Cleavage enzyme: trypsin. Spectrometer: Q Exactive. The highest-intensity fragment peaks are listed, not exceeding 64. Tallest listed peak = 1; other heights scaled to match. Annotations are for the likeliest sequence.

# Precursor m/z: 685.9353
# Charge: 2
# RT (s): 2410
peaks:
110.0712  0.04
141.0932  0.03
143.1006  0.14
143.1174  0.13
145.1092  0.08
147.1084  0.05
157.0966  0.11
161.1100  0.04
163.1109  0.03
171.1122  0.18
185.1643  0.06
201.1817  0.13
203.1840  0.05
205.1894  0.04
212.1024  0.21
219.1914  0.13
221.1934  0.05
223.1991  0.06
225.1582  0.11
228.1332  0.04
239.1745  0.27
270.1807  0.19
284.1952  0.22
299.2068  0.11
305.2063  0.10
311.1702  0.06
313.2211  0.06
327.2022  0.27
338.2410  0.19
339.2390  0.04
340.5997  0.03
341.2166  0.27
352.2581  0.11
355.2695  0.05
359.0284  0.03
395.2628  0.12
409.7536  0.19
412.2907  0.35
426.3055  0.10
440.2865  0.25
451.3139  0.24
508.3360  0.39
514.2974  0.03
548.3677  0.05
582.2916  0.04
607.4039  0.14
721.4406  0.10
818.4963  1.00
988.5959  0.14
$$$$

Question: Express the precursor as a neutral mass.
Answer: 1369.856 Da, found by subtracting 1.00728 from the m/z and multiplying the difference by 2.

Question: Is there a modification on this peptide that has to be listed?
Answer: Yes. Modification(s): an iTRAQ 8-plex tag on K11.

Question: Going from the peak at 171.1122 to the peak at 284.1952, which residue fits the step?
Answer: Gap of 113.0830 observed, consistent with residue mass 113.0841 for leucine or isoleucine (L/I).

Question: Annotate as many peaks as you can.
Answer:
y5: 818.4963
y2: 508.3360
a5: 412.2907
GIVG internal: 327.2022
b5: 440.2865
y1: 451.3139
b3: 284.1952
PN internal: 212.1024
y5^2: 409.7536
GIV internal: 270.1807
b2: 171.1122
y3: 607.4039
y7: 988.5959
a2: 143.1174
VG internal: 157.0966
y4: 721.4406
PNV internal: 311.1702

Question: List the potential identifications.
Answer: IGIVGLPNVGK(itraq8)
How sure: 0.99

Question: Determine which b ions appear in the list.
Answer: b2, b3 and b5.